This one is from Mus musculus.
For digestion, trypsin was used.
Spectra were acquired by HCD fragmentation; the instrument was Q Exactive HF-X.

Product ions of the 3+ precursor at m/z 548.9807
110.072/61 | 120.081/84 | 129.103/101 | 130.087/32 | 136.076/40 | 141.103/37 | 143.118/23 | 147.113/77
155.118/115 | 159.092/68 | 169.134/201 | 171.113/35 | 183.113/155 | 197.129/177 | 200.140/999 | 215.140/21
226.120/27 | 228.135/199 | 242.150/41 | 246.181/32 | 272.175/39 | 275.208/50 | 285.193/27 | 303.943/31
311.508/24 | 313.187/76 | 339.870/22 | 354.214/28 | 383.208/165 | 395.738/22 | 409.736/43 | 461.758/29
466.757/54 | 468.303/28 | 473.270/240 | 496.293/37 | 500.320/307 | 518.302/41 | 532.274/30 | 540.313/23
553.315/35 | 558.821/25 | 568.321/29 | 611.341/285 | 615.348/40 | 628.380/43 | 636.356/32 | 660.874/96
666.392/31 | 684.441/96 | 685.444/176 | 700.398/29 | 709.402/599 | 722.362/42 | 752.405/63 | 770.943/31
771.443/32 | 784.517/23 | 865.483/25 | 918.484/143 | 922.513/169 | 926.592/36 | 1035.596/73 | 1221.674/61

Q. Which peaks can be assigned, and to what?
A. {"200.14": "a2", "709.40": "y12^2", "500.32": "y4", "611.34": "y10^2", "473.27": "y12^3", "169.13": "int(PV-CO)", "228.14": "b2", "197.13": "int(PV)", "922.51": "y8", "383.21": "int(PVW)", "129.10": "y1-H2O", "660.87": "y11^2", "147.11": "y1", "1035.60": "y9", "159.09": "W immonium", "752.41": "y6", "110.07": "H immonium", "1221.67": "y10", "275.21": "y2", "242.15": "y4-NH3^2", "518.30": "y9^2", "615.35": "y5", "496.29": "int(LPVW)", "171.11": "int(IG)", "553.32": "int(PVWIG)", "130.09": "y1-NH3", "700.40": "y12-H2O^2", "461.76": "y8^2", "354.21": "int(PQK)", "226.12": "int(PQ)", "865.48": "y7", "143.12": "int(IG-CO)"}

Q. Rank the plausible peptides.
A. NLPVWIGLHDPQKK
Confidence: 99%
Runners-up: none